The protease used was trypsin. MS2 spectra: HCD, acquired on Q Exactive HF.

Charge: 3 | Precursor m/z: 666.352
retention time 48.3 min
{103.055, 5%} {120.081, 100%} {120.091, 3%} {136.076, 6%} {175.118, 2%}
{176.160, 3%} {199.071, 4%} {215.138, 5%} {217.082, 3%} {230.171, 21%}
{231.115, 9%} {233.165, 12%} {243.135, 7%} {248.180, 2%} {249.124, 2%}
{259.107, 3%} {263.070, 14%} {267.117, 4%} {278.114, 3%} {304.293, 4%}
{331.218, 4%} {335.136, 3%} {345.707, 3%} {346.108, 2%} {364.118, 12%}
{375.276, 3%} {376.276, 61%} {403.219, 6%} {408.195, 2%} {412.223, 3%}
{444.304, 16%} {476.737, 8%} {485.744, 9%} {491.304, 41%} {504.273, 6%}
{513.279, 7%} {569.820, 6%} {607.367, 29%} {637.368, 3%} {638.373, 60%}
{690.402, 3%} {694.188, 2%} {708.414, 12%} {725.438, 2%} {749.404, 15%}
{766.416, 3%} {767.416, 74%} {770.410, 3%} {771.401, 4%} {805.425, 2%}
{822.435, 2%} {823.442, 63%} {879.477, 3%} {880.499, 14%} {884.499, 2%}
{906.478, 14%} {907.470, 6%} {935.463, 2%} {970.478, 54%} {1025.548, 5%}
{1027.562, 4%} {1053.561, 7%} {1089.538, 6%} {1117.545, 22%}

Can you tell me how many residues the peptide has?
12 residues in total.

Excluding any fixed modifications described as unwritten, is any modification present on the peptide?
Yes. Modification entry: a TMT 6/10/11-plex tag on the N-terminus, oxidation on M6 and a TMT 6/10/11-plex tag on K12.

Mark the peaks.
ion	m/z
y1	376.276
y2	491.304
y3	638.373
y4	767.416
y5	880.499
y6	1027.562
b1	331.218
b2	444.304
b3	607.367
b4	708.414
b5	823.442
b6	970.478
b7	1117.545
y4-H2O	749.404
b4-H2O	690.402
b5-H2O	805.425
b6-CH4SO	906.478
TD-H2O internal	199.071
IE-CO internal	215.138
TD internal	217.082
IE internal	243.135
DM(ox) internal	263.070
TDM(ox)-H2O internal	346.108
TDM(ox) internal	364.118
M(ox)FI internal	408.195
immonium F	120.081
immonium Y	136.076
cleaved tag	230.171

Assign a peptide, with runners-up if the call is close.
(tmt)-TLYTDM(ox)FIEFDK(tmt)
Confidence in the match: firm